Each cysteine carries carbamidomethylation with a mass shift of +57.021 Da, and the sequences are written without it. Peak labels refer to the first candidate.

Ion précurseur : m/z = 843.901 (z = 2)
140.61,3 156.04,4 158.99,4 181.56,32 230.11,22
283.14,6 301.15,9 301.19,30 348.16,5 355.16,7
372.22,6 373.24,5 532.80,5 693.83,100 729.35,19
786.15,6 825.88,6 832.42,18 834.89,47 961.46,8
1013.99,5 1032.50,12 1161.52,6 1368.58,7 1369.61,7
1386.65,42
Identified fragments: 301.19 -> y3 +PGK; 372.22 -> y4 +A; 832.42 -> y9; 961.46 -> y10 +E; 1032.50 -> y11 +A; 1386.65 -> y15; 693.83 -> y15^2; 729.35 -> y16^2 +A; 230.11 -> b2 +QT; 301.15 -> b3 +A; 283.14 -> b3-H2O; 834.89 -> prec-H2O^2; 355.16 -> int(PGAE)
Match: QTAPGAEAEGSTSQAPGK
Certainty: 90%
Modified residues: none; Theoretical neutral mass: 1685.7857 Da; Bond coverage: 7 of 17; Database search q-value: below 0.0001; Source protein: Alpha-taxilin (Txlna, Q6PAM1); Species: Mus musculus; Residues whose order the peaks leave open: Q1-T2, P4-E7, G10-Q14, P16-K18

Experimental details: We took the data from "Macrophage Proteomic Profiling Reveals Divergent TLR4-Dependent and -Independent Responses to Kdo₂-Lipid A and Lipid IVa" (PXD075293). Sampled organism(s): Mus musculus. The sample: strain: immortalized bone-marrow-derived macrophages (iBMDM); material: cells; genotype: wild type; treatment: Pam3CSK4 priming then transfected Kdo2-lipid A (double stimulation); time: 6 h priming then 24 h transfection. The digesting enzyme was trypsin. The fragmentation method was HCD, and the measurements were made on LTQ Orbitrap Elite.